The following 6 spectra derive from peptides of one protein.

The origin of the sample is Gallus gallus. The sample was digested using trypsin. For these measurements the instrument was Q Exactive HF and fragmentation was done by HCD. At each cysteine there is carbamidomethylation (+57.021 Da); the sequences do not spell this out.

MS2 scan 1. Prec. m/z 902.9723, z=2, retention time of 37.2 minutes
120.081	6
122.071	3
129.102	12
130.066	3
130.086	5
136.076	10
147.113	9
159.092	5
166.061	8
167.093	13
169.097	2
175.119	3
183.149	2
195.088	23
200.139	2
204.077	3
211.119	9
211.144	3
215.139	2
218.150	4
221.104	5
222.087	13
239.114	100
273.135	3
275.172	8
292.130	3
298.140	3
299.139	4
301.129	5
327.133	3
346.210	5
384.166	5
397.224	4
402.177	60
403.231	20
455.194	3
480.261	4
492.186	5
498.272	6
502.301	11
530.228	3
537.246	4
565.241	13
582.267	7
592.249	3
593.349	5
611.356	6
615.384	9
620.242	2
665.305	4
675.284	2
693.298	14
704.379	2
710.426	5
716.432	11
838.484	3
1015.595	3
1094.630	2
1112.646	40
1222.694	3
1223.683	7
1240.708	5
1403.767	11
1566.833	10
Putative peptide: THYYQPLWTLVGAGAK (near certain)
What each peak is: 147.113: y1+; 218.150: y2+; 275.172: y3+; 346.210: y4+; 403.231: y5+; 502.301: y6+; 615.384: y7+; 716.432: y8+; 1015.595: y10+; 1112.646: y11+; 1240.708: y12+; 1403.767: y13+; 1566.833: y14+; 239.114: b2+; 402.177: b3+; 565.241: b4+; 693.298: b5+; 129.102: y1-H2O+; 130.086: y1-NH3+; 200.139: y2-H2O+; 1094.630: y11-H2O+; 1222.694: y12-H2O+; 1223.683: y12-NH3+; 221.104: b2-H2O+; 384.166: b3-H2O+; 675.284: b5-H2O+; 211.119: a2+; 537.246: a4+; 665.305: a5+; 183.149: internal PL-CO; 211.144: internal PL; 215.139: internal TL; 273.135: internal HY-CO; 292.130: internal YQ; 299.139: internal YY-CO; 301.129: internal HY; 327.133: internal YY; 397.224: internal PLW; 455.194: internal YYQ; 498.272: internal PLWT; 592.249: internal HYYQ; 611.356: internal PLWTL; 710.426: internal PLWTLV; 136.076: immonium Y; 159.092: immonium W

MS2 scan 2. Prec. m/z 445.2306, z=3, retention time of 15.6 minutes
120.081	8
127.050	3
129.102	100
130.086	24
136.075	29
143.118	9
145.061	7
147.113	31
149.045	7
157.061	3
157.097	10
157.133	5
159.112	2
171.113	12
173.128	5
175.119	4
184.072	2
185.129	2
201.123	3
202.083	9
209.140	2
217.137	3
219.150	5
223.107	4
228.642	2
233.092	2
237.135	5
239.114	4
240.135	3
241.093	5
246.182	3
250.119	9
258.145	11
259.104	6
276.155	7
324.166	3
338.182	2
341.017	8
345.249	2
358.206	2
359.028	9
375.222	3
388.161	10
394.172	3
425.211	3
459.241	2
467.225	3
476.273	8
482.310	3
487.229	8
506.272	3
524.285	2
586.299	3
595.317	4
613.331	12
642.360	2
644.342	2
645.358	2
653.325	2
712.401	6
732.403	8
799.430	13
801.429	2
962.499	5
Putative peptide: IGSNYSVHTVEK (near certain)
What each peak is: 147.113: y1+; 276.155: y2+; 375.222: y3+; 476.273: y4+; 613.331: y5+; 712.401: y6+; 799.430: y7+; 962.499: y8+; 171.113: b2+; 258.145: b3+; 129.102: y1-H2O+; 130.086: y1-NH3+; 459.241: y4-NH3+; 595.317: y5-H2O+; 240.135: b3-H2O+; 143.118: a2+; 241.093: internal GSN-H2O; 259.104: internal GSN; 324.166: internal SVH; 338.182: internal VHT; 425.211: internal SVHT; 467.225: internal HTVE; 487.229: internal YSVH; 136.075: immonium Y

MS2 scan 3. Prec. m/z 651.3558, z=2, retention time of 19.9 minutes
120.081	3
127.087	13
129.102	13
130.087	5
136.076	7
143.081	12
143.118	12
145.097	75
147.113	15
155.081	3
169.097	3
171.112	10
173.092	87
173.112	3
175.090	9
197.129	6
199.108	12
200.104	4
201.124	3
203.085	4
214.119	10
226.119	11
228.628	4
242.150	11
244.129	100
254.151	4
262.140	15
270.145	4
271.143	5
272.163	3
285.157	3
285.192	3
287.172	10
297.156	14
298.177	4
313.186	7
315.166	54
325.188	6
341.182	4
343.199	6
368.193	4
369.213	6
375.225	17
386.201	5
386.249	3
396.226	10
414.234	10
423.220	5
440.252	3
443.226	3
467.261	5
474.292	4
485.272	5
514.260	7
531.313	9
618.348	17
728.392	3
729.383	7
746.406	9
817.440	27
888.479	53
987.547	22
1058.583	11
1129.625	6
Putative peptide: TAAAVAAQSGVLDK (near certain)
What each peak is: 147.113: y1+; 262.140: y2+; 375.225: y3+; 474.292: y4+; 531.313: y5+; 618.348: y6+; 746.406: y7+; 817.440: y8+; 888.479: y9+; 987.547: y10+; 1058.583: y11+; 1129.625: y12+; 173.092: b2+; 244.129: b3+; 315.166: b4+; 414.234: b5+; 485.272: b6+; 129.102: y1-H2O+; 130.087: y1-NH3+; 728.392: y7-H2O+; 729.383: y7-NH3+; 155.081: b2-H2O+; 226.119: b3-H2O+; 297.156: b4-H2O+; 396.226: b5-H2O+; 467.261: b6-H2O+; 145.097: a2+; 287.172: a4+; 143.081: internal AA; 143.118: internal AV-CO; 171.112: internal AV; 200.104: internal AQ; 214.119: internal AAA; 242.150: internal AAV; 271.143: internal AAQ; 313.186: internal AAAV

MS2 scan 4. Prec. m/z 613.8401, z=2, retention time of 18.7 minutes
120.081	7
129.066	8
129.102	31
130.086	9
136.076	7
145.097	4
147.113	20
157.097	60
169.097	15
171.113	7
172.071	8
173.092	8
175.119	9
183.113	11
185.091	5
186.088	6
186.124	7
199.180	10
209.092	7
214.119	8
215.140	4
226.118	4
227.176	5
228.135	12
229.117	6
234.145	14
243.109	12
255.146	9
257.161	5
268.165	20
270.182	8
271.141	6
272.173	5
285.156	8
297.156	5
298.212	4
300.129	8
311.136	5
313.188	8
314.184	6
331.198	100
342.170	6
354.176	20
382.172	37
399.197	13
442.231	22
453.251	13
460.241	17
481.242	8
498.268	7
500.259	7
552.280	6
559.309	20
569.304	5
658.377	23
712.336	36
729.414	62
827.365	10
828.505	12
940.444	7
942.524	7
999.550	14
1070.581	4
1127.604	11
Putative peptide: VGAGNVAVVEPSK (near certain)
What each peak is: 147.113: y1+; 234.145: y2+; 331.198: y3+; 460.241: y4+; 559.309: y5+; 658.377: y6+; 729.414: y7+; 942.524: y9+; 999.550: y10+; 1070.581: y11+; 1127.604: y12+; 157.097: b2+; 228.135: b3+; 285.156: b4+; 399.197: b5+; 498.268: b6+; 569.304: b7+; 130.086: y1-NH3+; 313.188: y3-H2O+; 442.231: y4-H2O+; 382.172: b5-NH3+; 481.242: b6-NH3+; 552.280: b7-NH3+; 129.102: a2+; 257.161: a4+; 129.066: internal GA; 171.113: internal VA; 172.071: internal GN; 185.091: internal PS; 186.088: internal GAG; 186.124: internal NV-CO; 214.119: internal NV; 229.117: internal VE; 243.109: internal AGN; 270.182: internal VAV; 271.141: internal GNV; 300.129: internal GAGN

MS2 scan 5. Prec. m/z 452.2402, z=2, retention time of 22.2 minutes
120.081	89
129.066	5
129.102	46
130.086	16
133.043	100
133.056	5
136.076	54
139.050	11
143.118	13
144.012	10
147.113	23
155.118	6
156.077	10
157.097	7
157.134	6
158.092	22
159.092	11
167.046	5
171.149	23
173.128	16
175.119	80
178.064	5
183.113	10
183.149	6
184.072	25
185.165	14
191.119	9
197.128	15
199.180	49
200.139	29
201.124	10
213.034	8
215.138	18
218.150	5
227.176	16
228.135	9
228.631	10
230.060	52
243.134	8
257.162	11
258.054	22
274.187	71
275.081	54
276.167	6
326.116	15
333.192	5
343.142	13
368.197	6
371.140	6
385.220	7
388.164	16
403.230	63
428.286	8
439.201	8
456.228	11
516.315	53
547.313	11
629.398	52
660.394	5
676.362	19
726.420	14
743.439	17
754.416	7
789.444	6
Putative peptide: CNLIEVR (near certain)
What each peak is: 175.119: y1+; 274.187: y2+; 403.230: y3+; 516.315: y4+; 629.398: y5+; 743.439: y6+; 275.081: b2+; 388.164: b3+; 158.092: y1-NH3+; 257.162: y2-NH3+; 385.220: y3-H2O+; 726.420: y6-NH3+; 258.054: b2-NH3+; 371.140: b3-NH3+; 133.043: a1+; 199.180: internal LI-CO; 200.139: internal NL-CO; 215.138: internal IE-CO; 227.176: internal LI; 228.135: internal NL; 243.134: internal IE

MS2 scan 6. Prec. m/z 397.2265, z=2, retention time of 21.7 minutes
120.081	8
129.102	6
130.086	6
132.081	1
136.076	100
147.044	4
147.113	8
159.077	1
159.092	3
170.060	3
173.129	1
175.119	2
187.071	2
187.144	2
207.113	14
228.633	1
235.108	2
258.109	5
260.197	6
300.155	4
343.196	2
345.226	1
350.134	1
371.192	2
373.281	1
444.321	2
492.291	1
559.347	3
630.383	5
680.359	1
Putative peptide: YADALLK (near certain)
What each peak is: 147.113: y1+; 260.197: y2+; 373.281: y3+; 444.321: y4+; 559.347: y5+; 630.383: y6+; 235.108: b2+; 350.134: b3+; 129.102: y1-H2O+; 130.086: y1-NH3+; 207.113: a2+; 159.077: internal AD-CO; 187.071: internal AD; 258.109: internal ADA; 300.155: internal DAL; 371.192: internal ADAL; 136.076: immonium Y

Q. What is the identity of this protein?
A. Sulfide:quinone oxidoreductase, mitochondrial (SQOR, A0A8V0YSC1).

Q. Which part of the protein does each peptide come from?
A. VGAGNVAVVEPSK (66-78), THYYQPLWTLVGAGAK (79-94), IGSNYSVHTVEK (166-177), YADALLK (242-248), CNLIEVR (261-267), TAAAVAAQSGVLDK (350-363).

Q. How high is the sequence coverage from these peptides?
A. 15% coverage, from 69 of 455 residues.